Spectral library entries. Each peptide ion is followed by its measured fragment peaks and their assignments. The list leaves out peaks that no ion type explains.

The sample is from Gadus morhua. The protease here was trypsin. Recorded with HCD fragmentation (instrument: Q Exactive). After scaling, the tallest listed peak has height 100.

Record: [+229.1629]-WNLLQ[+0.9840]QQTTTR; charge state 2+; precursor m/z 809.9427
1203.634 : 24 <y10>
1089.591 : 8 <y9>
1013.563 : 14 <b6>
976.504 : 14 <y8>
885.503 : 23 <b5>
863.422 : 9 <y7>
801.432 : 13 <precursor-17^2>
800.935 : 7 <precursor-18^2>
756.461 : 31 <b4>
734.380 : 18 <y6>
643.376 : 25 <b3>
615.383 : 10 <a3>
530.293 : 27 <b2>
502.298 : 5 <a2>
416.249 : 16 <b1>
388.254 : 11 <a1>
276.167 : 5 <y2>
259.140 : 7 <y2-17>
230.170 : 100 <tag ion>
175.119 : 22 <y1>
159.092 : 7 <Imm-W>
158.092 : 6 <y1-17>
Posterior probability: 0.99